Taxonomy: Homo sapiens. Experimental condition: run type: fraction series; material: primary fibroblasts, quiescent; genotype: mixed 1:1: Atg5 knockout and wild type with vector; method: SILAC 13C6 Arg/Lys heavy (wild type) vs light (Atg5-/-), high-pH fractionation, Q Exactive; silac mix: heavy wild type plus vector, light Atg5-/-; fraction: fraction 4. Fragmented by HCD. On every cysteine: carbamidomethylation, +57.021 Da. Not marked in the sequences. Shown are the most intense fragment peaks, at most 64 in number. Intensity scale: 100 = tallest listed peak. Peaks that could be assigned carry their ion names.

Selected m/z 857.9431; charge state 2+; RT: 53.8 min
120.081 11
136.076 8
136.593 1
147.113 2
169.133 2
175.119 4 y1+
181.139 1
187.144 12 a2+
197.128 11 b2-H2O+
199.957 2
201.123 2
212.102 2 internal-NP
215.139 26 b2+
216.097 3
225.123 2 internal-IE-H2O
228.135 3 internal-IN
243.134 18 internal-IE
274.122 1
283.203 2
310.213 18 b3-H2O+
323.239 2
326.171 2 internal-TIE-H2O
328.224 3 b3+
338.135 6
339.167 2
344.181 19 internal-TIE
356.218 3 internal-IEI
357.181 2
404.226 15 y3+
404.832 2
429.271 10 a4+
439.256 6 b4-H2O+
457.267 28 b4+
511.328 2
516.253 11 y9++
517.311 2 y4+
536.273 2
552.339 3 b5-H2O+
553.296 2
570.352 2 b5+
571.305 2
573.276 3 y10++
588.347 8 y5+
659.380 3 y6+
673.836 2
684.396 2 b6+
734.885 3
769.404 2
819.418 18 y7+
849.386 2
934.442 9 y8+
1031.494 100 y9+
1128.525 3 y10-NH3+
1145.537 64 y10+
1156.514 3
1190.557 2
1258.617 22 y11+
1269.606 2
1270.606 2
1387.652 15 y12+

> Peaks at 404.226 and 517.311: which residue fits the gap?
Observed difference: 113.085. Matching residue: leucine or isoleucine (L/I). Residue mass: 113.084.

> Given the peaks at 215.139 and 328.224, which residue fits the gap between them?
The gap amounts to 113.085; the matching residue is leucine or isoleucine (L/I) at residue mass 113.084.

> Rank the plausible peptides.
ITIEINPDCAAITQR (99%)

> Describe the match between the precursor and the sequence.
With a calculated m/z of 857.9433, the error comes to -0.2 ppm.

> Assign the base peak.
m/z 1031.494, ion y9+, the last 9 residues (PDCAAITQR), charge 1+.

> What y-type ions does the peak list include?
y1, y3, y4, y5, y6, y7, y8, y9, y10, y11 and y12.

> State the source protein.
Catechol O-methyltransferase (COMT, P21964), residues 137 to 151.